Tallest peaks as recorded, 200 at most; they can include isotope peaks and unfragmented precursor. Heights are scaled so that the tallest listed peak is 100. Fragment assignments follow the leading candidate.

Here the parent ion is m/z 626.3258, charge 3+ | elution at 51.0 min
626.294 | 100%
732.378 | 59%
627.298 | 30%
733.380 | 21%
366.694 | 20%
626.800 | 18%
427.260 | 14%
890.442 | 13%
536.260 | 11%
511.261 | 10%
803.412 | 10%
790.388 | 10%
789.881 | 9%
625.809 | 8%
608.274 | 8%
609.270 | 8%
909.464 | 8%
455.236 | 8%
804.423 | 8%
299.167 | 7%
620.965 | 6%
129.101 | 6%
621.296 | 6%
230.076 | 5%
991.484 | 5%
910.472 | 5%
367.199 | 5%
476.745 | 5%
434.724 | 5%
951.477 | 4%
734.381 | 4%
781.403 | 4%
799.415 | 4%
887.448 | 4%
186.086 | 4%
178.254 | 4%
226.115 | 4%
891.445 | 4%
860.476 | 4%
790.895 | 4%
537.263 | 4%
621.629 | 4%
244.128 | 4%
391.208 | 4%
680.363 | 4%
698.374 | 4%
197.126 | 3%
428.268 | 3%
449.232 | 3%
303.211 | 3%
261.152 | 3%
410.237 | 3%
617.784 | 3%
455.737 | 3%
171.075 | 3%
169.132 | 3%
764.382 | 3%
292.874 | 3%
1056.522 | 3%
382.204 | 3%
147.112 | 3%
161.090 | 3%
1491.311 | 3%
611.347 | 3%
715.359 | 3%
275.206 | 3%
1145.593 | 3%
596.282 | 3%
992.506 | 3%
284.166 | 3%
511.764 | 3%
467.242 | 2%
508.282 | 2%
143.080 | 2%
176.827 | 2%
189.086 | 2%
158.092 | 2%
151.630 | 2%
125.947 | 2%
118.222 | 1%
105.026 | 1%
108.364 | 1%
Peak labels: 129.101: y1-H2O, 147.112: y1, 158.092: internal NA-CO, 161.090: internal ST-CO, 169.132: internal PV-CO, 171.075: internal ST-H2O, 186.086: internal NA, 189.086: internal ST, 197.126: internal PV, 226.115: b2-NH3, 244.128: y2-NH3, 261.152: y2, 299.167: internal NAL, 366.694: y7++, 367.199: y7++ isotope, 391.208: b8-H2O++, 410.237: b4-NH3, 427.260: b4, 428.268: b4 isotope, 434.724: b9-H2O++, 449.232: y4, 536.260: y5, 537.263: y5 isotope, 611.347: b6, 680.363: b7-H2O, 698.374: b7, 715.359: y7-NH3, 732.378: y7, 733.380: y7 isotope, 734.381: y7 2nd isotope, 781.403: b8-H2O, 799.415: b8, 803.412: y8, 890.442: y9, 891.445: y9 isotope, 991.484: y10, 1056.522: b11-H2O
Putative IDs: {"KNALPSSTSTSAPVSSTNK": "99%"}
Mods: none
Calculated monoisotopic mass: 1875.9538 Da
Intensity explained: 44%
Bond coverage: 12 of 18
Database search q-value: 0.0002
Precursor neutral mass: 1875.956 Da
Order not shown by the fragments: K1-L4, P5-S6, P13-V14, S16-T17

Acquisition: Sample details: organism: Saccharomyces cerevisiae. Protein cleavage by trypsin. Fragmented by HCD.